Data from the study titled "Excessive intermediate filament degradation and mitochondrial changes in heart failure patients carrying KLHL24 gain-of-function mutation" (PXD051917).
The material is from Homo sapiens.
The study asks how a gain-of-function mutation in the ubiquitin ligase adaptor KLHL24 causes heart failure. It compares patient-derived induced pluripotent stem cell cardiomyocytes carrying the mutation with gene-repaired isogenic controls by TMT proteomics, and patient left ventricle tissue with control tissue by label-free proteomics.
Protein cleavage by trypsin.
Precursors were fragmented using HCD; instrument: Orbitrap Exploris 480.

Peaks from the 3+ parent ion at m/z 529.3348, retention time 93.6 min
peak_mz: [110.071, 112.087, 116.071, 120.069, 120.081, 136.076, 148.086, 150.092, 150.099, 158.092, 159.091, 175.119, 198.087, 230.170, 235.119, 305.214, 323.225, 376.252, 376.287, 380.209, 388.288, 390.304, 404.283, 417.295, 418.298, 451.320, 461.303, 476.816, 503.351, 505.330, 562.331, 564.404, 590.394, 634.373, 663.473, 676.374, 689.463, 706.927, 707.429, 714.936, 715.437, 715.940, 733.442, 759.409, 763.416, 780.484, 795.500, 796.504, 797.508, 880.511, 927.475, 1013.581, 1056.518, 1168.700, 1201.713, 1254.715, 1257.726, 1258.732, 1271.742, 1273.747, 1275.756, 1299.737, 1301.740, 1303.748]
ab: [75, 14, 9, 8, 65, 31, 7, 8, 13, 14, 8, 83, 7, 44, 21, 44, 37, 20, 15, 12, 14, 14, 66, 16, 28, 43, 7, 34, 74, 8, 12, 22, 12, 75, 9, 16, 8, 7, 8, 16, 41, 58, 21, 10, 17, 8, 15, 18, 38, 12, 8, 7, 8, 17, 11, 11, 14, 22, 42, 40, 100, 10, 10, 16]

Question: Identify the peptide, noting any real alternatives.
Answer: (tmtpro)-ITDVFVK(tmtpro)R (secure, 99%)

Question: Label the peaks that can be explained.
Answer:
112.087: imm. R-NH3
120.081: imm. F
158.092: y1-NH3
175.119: y1
305.214: whole tag
390.304: a1
418.298: b1
476.816: y5^2
590.394: y2-NH3
634.373: b3
689.463: y3-NH3
715.437: b4-H2O
733.442: b4
880.511: b5
1168.700: y7

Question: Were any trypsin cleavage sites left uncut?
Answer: The enzyme failed to cut after K7, giving a count of 1.

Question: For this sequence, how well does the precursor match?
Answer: Compared with the calculated m/z (529.3356), the error amounts to -1.4 ppm.

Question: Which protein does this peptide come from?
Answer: Protein NDNF (NDNF, Q8TB73), residues 350 to 357.

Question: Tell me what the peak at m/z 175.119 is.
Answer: m/z 175.119, ion y1, the last residue (R), charge 1+.